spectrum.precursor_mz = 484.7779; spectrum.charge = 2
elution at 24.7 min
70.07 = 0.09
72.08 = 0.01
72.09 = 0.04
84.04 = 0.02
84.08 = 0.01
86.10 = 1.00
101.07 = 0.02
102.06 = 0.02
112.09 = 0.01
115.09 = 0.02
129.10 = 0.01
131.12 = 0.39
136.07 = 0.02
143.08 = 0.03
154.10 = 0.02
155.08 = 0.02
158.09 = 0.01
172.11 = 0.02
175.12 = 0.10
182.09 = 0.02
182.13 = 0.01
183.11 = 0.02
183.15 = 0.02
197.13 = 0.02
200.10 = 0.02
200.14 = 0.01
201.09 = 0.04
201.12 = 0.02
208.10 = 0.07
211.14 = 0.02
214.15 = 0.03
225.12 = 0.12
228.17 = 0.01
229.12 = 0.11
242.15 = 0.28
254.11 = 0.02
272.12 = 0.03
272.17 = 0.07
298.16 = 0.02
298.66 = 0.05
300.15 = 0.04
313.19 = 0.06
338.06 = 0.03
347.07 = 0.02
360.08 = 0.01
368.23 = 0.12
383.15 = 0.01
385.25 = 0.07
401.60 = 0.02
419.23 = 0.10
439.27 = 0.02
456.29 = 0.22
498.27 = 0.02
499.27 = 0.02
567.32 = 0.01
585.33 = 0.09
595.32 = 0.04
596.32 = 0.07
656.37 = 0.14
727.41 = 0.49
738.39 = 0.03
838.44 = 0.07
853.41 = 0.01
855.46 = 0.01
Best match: LQAAEAPLR, probability 99%
PTMs: none | Chemical formula: C42H73N13O13 | Calculated mass: 967.5451 Da | Precursor mass error: -4.0 ppm | Explained intensity: 72% | Bond coverage: 7 of 8 | Protein match: Uncharacterized protein (NITMOv2_0848, A0A0K2G8J3)
Fragment assignments: immonium P (70.07) | immonium E-H2O (84.04) | immonium L/I (86.10) | immonium Q (101.07) | immonium E (102.06) | immonium R-NH3 (112.09) | int AA-CO (115.09) | int AA (143.08) | y1-NH3 (158.09) | int QA-CO (172.11) | y1 (175.12) | int PL-CO (183.15) | int QA (200.10) | int AE (201.09) | int PL (211.14) | a2 (214.15) | b2-NH3 (225.12) | b2 (242.15) | int AAE-H2O (254.11) | int AAE (272.12) | b3 (313.19) | y3-NH3 (368.23) | y3 (385.25) | y8-H2O++ (419.23) | y4-NH3 (439.27) | y4 (456.29) | y5-H2O (567.32) | y5 (585.33) | y6 (656.37) | y7 (727.41) | y8-NH3 (838.44) | y8 (855.46)

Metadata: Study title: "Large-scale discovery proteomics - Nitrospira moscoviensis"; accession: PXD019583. Sample: Nitrospira moscoviensis. Sample details: run type: fraction series; strain: M-1; genome: NZ_CP011801.1; material: cells; medium: NOB mineral salts medium with nitrite; setting: membrane bioreactor, steady state; extract: soluble protein fraction, high pH reversed-phase fractionated; fraction: high pH fraction 2. The digest was prepared with trypsin. The data come from Q Exactive.